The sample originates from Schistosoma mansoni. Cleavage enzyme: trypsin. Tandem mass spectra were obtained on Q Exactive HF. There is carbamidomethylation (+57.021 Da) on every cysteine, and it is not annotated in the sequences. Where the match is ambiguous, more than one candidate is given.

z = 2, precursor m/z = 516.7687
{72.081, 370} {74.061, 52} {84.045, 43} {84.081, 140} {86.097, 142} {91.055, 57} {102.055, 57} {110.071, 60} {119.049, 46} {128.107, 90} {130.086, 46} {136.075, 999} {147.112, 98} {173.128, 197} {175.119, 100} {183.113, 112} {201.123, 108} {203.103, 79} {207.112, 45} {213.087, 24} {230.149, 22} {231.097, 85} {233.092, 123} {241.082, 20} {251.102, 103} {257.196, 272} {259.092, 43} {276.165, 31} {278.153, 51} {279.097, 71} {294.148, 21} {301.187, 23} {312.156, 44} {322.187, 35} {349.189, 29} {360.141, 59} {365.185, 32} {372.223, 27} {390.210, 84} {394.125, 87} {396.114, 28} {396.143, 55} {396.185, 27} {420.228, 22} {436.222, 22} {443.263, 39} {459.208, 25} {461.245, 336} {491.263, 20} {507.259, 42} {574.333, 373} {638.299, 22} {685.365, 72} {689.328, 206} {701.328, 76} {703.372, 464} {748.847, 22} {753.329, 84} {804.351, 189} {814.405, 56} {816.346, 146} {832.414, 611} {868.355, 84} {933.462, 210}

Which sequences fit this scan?
VTEEIANTR
Estimated probability: 99%

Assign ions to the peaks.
{"y_1": 175.12, "y_2": 276.17, "y_3": 390.21, "y_4": 461.25, "y_5": 574.33, "y_6": 703.37, "y_7": 832.41, "y_8": 933.46, "b_2": 201.12, "b_4": 459.21, "y_6-H2O": 685.37, "y_7-H2O": 814.41, "b_2-H2O": 183.11, "b_3-H2O": 312.16, "a_2": 173.13, "internal-TE-CO": 203.10, "internal-TE-H2O": 213.09, "internal-TE": 231.10, "internal-EE-H2O": 241.08, "internal-EE": 259.09, "internal-TEE": 360.14, "V immonium": 72.08, "T immonium": 74.06, "E-H2O immonium": 84.05, "L/I immonium": 86.10, "E immonium": 102.06}
Likely also present: YDDMAAAM[+15.9949]K (2+, m/z 516.21): y_1 147.11, b_2 279.10, y_2 294.15, y_3 365.19, b_3 394.13, y_4 436.22, y_5 507.26, y_6 638.30, y_7 753.33, y_8 868.36